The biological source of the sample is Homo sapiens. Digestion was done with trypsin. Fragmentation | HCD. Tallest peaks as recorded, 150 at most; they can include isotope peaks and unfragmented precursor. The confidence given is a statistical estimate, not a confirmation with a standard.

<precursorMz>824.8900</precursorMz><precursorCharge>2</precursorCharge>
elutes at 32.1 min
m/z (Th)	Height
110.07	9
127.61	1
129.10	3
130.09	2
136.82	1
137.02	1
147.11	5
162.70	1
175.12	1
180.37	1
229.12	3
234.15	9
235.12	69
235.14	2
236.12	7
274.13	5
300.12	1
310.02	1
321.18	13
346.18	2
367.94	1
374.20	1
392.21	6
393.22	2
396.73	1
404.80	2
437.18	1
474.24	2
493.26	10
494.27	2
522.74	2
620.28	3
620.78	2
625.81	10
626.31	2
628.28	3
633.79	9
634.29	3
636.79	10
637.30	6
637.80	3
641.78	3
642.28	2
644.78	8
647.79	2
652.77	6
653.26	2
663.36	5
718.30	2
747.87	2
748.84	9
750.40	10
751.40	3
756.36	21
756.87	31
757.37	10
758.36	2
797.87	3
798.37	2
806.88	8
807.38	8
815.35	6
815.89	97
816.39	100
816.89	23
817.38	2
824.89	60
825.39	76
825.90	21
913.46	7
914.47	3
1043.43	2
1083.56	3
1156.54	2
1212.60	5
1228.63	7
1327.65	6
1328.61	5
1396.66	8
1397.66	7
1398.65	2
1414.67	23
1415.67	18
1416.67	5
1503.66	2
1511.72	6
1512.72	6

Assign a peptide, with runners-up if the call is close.
HPSDEK[Acetyl]YSGLTASSK, probability 99%

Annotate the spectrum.
110.07 = imm. H; 129.10 = y1-H2O; 130.09 = y1-NH3; 147.11 = y1; 234.15 = y2; 235.12 = b2; 236.12 = b2 13C; 300.12 = int(PSD); 321.18 = y3; 374.20 = y4-H2O; 392.21 = y4; 393.22 = y4 13C; 437.18 = b4; 493.26 = y5; 620.28 = b11-H2O++; 663.36 = y7; 718.30 = b6-H2O; 750.40 = y8; 756.36 = y14++; 756.87 = y14++ 13C; 757.37 = y14++ 13C2; 815.89 = p-H2O++; 816.39 = p-H2O++ 13C; 816.89 = p-H2O++ 13C2; 824.89 = p++; 825.39 = p++ 13C; 825.90 = p++ 13C2; 913.46 = y9; 1043.43 = b9; 1083.56 = y10; 1156.54 = b10; 1212.60 = y11; 1327.65 = y12; 1328.61 = b12; 1396.66 = y13-H2O; 1397.66 = y13-H2O 13C; 1398.65 = y13-H2O 13C2; 1414.67 = y13; 1415.67 = y13 13C; 1416.67 = y13 13C2; 1511.72 = y14; 1512.72 = y14 13C

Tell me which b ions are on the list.
b2, b4, b9, b10 and b12.

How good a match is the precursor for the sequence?
Calculated m/z 824.8943 implies an error of -5.2 ppm.